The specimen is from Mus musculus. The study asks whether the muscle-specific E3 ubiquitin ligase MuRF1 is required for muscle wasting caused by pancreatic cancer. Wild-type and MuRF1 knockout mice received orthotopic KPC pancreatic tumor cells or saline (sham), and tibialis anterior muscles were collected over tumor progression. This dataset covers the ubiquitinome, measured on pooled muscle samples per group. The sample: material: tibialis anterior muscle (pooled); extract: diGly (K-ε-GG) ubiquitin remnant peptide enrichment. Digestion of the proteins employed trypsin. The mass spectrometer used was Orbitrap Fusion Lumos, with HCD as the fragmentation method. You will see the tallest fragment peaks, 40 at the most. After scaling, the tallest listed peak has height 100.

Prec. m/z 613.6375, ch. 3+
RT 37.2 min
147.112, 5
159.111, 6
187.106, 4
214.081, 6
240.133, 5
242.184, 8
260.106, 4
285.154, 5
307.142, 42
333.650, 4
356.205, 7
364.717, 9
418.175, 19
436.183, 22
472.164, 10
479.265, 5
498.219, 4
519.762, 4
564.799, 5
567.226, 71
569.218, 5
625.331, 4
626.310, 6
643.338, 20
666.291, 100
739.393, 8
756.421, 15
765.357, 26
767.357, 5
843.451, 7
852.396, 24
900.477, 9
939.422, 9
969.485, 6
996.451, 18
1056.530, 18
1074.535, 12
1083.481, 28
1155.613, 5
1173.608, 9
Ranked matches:
* LKETNGLSGSSVVMEC[Carbamidomethyl]K (near certain)
Precursor mass error: -0.4 ppm | Matched intensity: 88% | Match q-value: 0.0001 | Protein: Titin (Ttn, A2ASS6) | Taxon: Mus musculus | Precursor neutral mass: 1837.891 Da | Order not fixed by the main ion series: L1-K2, E3-G6
Peak assignments:
y(5) 666.291
y(4) 567.226
y(2) 307.142
y(10) 1083.481
y(6) 765.357
y(7) 852.396
y(3) 436.183
b(6) 643.338
y(3)-H2O 418.175
y(9) 996.451
b(11)-H2O 1056.530
b(7) 756.421
b(11) 1074.535
b(9) 900.477
b(12) 1173.608
y(8) 939.422
b(7)-NH3 739.393
b(2) 242.184
b(8) 843.451
b(10)-H2O 969.485
b(6)-NH3 626.310
int(SV-CO) 159.111
y(1) 147.112
int(NGL) 285.154
b(12)-H2O 1155.613
int(SV) 187.106
b(6)-H2O 625.331
y(5)++ 333.650